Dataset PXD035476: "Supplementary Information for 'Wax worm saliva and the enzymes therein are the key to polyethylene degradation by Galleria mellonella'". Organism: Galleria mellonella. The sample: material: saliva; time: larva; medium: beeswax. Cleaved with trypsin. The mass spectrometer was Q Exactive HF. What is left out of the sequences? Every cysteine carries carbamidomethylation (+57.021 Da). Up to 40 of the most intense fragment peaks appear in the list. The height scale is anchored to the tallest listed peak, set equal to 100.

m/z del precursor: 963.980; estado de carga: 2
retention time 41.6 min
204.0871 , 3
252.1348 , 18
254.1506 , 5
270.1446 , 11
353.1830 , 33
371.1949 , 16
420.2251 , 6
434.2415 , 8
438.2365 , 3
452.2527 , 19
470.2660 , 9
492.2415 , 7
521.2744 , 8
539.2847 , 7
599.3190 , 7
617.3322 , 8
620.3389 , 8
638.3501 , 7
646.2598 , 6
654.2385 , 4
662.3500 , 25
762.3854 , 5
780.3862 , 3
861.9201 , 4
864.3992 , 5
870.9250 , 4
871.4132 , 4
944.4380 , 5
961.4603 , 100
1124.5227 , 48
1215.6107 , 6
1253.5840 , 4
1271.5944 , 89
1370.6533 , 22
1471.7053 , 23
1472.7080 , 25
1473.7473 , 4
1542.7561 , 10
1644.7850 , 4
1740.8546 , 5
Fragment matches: y4 (492.2415), y6 +AV (662.3500), y8 +SD (864.3992), y9 +P (961.4603), y10 +Y (1124.5227), y11 +F (1271.5944), y12 +V (1370.6533), y13 +T (1471.7053), y14 +A (1542.7561), y16 +PT (1740.8546), y16^2 (870.9250), y9-NH3 (944.4380), y11-H2O (1253.5840), y16-H2O^2 (861.9201), b5-H2O (438.2365), b6-H2O (539.2847), b7-H2O (638.3501), int PTA-H2O (252.1348), int PTA (270.1446), int PTAT (371.1949), int PTATVF (617.3322), y13 13C (1472.7080)
Proposed sequence: SVPTATVFYPSDAVSTER - confident, 99%
Chemical formula: C85H131N21O30
Bonds covered: 10 of 17
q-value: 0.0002
Organism: Galleria mellonella
Measured neutral mass: 1925.945 Da
Order taken from the database: S1-V2, P3-T4, S11-D12, A13-V14, S15-R18